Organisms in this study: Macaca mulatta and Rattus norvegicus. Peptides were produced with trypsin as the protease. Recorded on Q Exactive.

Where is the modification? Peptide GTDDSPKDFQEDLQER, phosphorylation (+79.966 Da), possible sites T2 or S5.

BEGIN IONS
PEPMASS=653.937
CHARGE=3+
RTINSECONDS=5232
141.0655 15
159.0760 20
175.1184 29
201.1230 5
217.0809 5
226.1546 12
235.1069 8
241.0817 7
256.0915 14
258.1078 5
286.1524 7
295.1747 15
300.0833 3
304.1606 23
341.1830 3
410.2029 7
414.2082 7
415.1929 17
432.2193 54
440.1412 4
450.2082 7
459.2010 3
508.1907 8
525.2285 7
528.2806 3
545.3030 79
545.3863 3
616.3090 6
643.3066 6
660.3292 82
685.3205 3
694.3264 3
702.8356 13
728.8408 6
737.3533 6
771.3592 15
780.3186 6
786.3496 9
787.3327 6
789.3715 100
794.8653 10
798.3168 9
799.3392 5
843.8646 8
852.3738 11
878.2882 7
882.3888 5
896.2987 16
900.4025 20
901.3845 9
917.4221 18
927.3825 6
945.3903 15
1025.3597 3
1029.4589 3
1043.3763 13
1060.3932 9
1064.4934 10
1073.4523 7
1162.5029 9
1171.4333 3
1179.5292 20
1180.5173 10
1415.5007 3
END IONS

b2 at 159.0760, y12^2 at 786.3496 and y13^2 at 843.8646 can be matched with the modification on S5, but not with it on T2. site: S5 | peptide: GTDDS(ph)PKDFQEDLQER.

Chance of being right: 0.99
Fragment ions: b2-H2O 141.0655, b2 159.0760, y1 175.1184, internal TD 217.0809, internal PK 226.1546, b3-H2O 256.0915, internal QE 258.1078, y2-H2O 286.1524, y2 304.1606, internal PKD 341.1830, y3-H2O 414.2082, y3-NH3 415.1929, y3 432.2193, b8-NH3^2 440.1412, y7-H2O^2 450.2082, y4-NH3 528.2806, y4 545.3030, internal PKDFQ 616.3090, y5-NH3 643.3066, y5 660.3292, y11-NH3^2 694.3264, y11^2 702.8356, y12-H3PO4^2 737.3533, y6-H2O 771.3592, y12^2 786.3496, y6 789.3715, y13-H3PO4^2 794.8653, b8-H3PO4 798.3168, y13^2 843.8646, y14-H3PO4^2 852.3738, b8-H2O 878.2882, b8 896.2987, y7-NH3 900.4025, y7 917.4221, b9-H3PO4 945.3903, b9-H2O 1025.3597, b9 1043.3763, y8 1064.4934, b10-H3PO4 1073.4523, y9-NH3 1162.5029, b10 1171.4333, y9 1179.5292, b12 1415.5007